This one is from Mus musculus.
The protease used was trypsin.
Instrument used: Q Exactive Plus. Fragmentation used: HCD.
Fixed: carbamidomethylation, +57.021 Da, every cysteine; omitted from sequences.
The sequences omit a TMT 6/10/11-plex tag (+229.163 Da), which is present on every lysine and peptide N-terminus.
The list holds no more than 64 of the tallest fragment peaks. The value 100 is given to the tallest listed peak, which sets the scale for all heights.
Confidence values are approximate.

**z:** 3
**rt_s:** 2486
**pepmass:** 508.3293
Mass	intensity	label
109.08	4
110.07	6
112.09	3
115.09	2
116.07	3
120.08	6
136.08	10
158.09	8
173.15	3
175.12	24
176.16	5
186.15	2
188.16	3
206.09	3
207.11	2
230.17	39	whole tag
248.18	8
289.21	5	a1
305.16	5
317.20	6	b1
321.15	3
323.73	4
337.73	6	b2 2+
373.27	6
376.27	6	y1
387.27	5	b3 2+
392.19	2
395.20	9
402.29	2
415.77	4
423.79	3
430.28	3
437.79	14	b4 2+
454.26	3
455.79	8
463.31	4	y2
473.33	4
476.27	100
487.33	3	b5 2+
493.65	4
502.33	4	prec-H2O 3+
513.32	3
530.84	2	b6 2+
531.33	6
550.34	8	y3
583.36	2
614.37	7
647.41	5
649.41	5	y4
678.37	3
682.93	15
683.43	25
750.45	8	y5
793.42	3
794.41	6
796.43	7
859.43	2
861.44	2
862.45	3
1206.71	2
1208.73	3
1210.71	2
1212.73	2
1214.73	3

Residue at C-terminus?
The residue is lysine (K).

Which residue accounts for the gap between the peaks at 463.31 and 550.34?
For a gap of 87.03, the match is serine (S), with residue mass 87.03.

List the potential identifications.
SKVTVSSK - secure